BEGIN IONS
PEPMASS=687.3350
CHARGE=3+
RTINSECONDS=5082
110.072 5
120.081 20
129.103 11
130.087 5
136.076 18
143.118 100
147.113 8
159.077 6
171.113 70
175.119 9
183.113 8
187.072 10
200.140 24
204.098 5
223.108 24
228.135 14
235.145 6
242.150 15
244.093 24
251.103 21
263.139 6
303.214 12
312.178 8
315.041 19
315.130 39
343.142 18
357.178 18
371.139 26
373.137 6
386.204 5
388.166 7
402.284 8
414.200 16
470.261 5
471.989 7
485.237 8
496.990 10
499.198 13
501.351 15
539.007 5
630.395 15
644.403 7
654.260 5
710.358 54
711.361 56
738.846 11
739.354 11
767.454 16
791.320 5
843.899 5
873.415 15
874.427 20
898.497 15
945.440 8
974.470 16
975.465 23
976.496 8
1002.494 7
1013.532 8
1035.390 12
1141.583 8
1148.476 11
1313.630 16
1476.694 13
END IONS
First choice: AVADQVYGDQDMHEVVRK (99%)
Elemental formula: C87H138N26O30S | Monoisotopic mass: 2058.9793 Da | Protein match: OTU domain-containing protein 5 (OTUD5, Q96G74) | Taxon: Homo sapiens | Measured neutral mass: 2058.983 Da | Residues the ladder does not order: A1-V2, G8-D9, Q10-D11
Marked peaks:
mz,ion
147.113,y1
303.214,y2
402.284,y3
501.351,y4
630.395,y5
767.454,y6
898.497,y7
1141.583,y9
1313.630,y11
1476.694,y12
738.846,y12^2
945.440,y16^2
171.113,b2
242.150,b3
357.178,b4
485.237,b5
129.103,y1-18
130.087,y1-17
843.899,y14-17^2
143.118,a2
315.130,ADQ internal
414.200,VADQ internal
110.072,imm H
136.076,imm Y
739.354,y12^2 M+1

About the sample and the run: Sample organism: Homo sapiens. Conditions of this sample: strain: HEK293T; material: cells; method: Q Exactive, data-dependent MS/MS. The protein sample was treated with trypsin for digestion. MS2 fragmentation method: HCD.